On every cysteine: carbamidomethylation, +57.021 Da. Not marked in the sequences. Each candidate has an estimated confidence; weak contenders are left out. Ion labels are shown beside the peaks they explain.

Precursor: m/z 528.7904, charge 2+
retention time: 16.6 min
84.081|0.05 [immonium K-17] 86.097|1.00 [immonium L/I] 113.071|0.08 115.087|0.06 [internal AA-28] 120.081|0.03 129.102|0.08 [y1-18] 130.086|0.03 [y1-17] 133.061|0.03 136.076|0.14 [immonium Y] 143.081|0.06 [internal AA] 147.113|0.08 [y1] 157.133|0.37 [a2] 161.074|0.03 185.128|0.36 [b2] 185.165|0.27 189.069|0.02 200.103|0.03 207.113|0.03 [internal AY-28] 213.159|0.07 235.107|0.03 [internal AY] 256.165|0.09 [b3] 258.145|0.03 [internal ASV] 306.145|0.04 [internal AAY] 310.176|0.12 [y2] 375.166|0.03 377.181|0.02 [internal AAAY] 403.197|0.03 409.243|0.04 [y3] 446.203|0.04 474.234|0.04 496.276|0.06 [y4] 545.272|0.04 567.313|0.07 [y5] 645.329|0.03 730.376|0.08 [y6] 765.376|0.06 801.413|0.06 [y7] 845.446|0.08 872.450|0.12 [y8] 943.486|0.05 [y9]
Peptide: LAAAYASVYK
Estimated confidence: secure, 99%
Molecular formula: C50H77N11O14
Precursor mass error: +1.0 ppm
Intensity explained: 77%
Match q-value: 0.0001
Taxon: Coprothermobacter proteolyticus
Precursor neutral mass: 1055.566 Da

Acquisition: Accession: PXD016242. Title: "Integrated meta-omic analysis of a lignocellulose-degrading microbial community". Experimental condition: organism: SEM1b microbial consortium (Ruminiclostridium thermocellum, Coprothermobacter proteolyticus, Methanothermobacter thermautotrophicus and others); material: cells from culture; medium: spruce cellulose medium; time: 13 h. Proteins were cut into peptides with trypsin. Instrument: Q Exactive; fragmentation: HCD.